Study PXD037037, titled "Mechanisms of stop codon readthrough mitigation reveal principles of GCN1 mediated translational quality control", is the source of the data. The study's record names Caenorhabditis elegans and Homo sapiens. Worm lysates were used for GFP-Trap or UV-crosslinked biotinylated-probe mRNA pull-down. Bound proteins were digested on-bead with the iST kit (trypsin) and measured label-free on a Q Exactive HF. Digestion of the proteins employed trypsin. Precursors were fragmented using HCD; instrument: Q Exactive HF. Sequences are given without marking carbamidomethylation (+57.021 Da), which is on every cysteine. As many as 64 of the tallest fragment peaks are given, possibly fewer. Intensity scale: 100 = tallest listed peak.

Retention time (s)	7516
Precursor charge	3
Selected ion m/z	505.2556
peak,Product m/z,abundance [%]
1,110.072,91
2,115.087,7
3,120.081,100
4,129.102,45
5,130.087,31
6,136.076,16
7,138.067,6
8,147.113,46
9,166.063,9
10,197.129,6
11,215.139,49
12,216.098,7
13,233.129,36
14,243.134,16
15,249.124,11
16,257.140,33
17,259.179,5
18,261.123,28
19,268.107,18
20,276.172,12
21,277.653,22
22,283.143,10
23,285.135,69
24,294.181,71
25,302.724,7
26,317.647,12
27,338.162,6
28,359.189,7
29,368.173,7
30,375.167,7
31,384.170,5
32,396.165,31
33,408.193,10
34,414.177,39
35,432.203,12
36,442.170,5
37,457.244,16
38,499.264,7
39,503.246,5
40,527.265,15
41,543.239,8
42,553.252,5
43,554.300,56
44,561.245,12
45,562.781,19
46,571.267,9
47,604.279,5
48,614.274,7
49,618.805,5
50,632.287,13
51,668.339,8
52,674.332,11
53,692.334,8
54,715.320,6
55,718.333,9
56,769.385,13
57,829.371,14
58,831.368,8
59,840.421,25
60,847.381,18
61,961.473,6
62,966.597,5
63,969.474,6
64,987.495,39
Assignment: IEFHFATNPYFK - 99%
Elemental formula: C75H100N16O18 | Mass error: +3.2 ppm | Share of listed intensity explained: 80% | Bond coverage: 10 of 11 | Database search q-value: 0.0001 | Species: Caenorhabditis elegans | Measured neutral mass: 1512.745 Da | Order taken from the database: I1-E2
What each peak is: 110.07: immonium H, 120.08: immonium F, 129.10: y_1-H2O+, 130.09: y_1-NH3+, 136.08: immonium Y, 147.11: y_1+, 215.14: a_2+, 216.10: internal-TN, 233.13: internal-PY-CO, 243.13: b_2+, 257.14: internal-FH-CO, 261.12: internal-PY, 276.17: y_2-H2O+, 277.65: y_4++, 285.14: internal-FH, 294.18: y_2+, 375.17: internal-NPY, 396.17: internal-EFH-H2O, 408.19: internal-PYF, 414.18: internal-EFH, 432.20: internal-FHF, 457.24: y_3+, 499.26: a_4+, 527.27: b_4+, 554.30: y_4+, 561.25: internal-EFHF, 562.78: y_9++, 668.34: y_5+, 674.33: b_5+, 769.39: y_6+, 840.42: y_7+, 969.47: y_8-H2O+, 987.50: y_8+